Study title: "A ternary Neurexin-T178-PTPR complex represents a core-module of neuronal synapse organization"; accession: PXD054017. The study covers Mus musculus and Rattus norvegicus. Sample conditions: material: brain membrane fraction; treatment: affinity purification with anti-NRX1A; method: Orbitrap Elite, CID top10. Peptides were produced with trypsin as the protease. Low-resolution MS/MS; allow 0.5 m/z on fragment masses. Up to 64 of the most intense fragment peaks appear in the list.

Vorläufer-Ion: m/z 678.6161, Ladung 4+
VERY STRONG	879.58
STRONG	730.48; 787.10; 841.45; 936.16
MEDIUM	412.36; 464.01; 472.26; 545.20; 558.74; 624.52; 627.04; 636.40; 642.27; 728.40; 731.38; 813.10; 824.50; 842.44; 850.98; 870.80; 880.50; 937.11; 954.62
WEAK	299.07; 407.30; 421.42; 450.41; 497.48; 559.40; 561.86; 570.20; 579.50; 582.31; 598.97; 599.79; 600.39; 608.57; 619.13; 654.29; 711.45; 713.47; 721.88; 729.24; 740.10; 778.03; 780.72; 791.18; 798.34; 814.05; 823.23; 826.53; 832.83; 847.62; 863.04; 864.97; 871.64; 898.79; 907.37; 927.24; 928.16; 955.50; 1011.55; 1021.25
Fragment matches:
y4: 545.20
y9(2+): 558.74
y12(2+): 730.48
y13(2+): 787.10
y14(2+): 850.98
y15(2+): 879.58
y16(2+): 936.16
y16(3+): 624.52
b7: 728.40
b8: 841.45
b9: 954.62
b12(2+): 627.04
b8 M+1: 842.44
b9 M+1: 955.50
Leading candidate: AKTELQGLIGQLDEVSLEKNPC[Carbamidomethyl]IR
Certainty: 0.99
Other candidates: -
PTMs: carbamidomethylation on C22 | Calculated monoisotopic mass: 2710.4324 Da | Backbone bonds with an ion: 8 of 23 | Organism: Mus musculus | Neutral mass: 2710.435 Da